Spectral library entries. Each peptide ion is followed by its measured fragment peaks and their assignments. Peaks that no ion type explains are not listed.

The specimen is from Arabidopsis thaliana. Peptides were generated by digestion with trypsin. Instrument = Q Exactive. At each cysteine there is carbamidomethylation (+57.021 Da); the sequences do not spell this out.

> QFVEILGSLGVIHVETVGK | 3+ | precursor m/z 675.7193
358.173; 34 [b(3)-NH3] | 385.215; 23 [y(7)^2] | 404.244; 11 [y(4)] | 487.214; 35 [b(4)-NH3] | 519.803; 17 [y(10)^2] | 533.295; 21 [y(5)]
599.321; 23 [b(5)-H2O] | 632.367; 40 [y(6)] | 648.365; 57 [y(13)^2] | 669.713; 37 [precursor-H2O^3] | 704.911; 71 [y(14)^2] | 761.464; 18 [y(15)^2]
769.423; 82 [y(7)] | 817.458; 11 [y(16)-NH3^2] | 875.525; 31 [y(17)^2] | 882.511; 68 [y(8)] | 963.565; 50 [y(9)-H2O] | 981.564; 19 [y(9)]
1026.558; 18 [b(10)-H2O] | 1038.598; 100 [y(10)] | 1151.680; 18 [y(11)] | 1238.719; 37 [y(12)] | 1295.739; 73 [y(13)]
Certainty: 99%